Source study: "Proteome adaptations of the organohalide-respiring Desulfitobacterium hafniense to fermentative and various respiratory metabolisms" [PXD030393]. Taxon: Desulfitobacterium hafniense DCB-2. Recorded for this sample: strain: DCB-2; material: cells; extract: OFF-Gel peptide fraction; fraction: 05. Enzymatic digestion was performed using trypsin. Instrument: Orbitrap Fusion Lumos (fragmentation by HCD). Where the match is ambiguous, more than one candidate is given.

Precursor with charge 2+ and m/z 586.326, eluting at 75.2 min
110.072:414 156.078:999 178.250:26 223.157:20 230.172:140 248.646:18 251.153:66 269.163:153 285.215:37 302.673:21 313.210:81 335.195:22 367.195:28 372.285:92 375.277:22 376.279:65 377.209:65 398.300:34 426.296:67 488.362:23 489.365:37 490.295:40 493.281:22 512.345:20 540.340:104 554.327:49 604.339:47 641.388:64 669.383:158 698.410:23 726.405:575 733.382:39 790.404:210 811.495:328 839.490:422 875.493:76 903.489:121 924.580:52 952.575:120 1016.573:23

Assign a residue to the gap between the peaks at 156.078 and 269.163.
A gap of 113.085 fits leucine or isoleucine (L/I), residue mass 113.084.

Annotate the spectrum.
156.08 -> y1, 269.16 -> y2, 377.21 -> b1, 490.30 -> b2, 604.34 -> b3, 733.38 -> b4, 790.40 -> b5, 903.49 -> b6, 1016.57 -> b7, 251.15 -> y2-H2O, 426.30 -> b2-CH4SO, 540.34 -> b3-CH4SO, 669.38 -> b4-CH4SO, 726.41 -> b5-CH4SO, 839.49 -> b6-CH4SO, 952.58 -> b7-CH4SO, 875.49 -> a6, 554.33 -> prec-CH4SO++, 110.07 -> Imm-H, 230.17 -> tag ion

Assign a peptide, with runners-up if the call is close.
[TMT6plex]-M[Oxidation]INEGLLH, 99%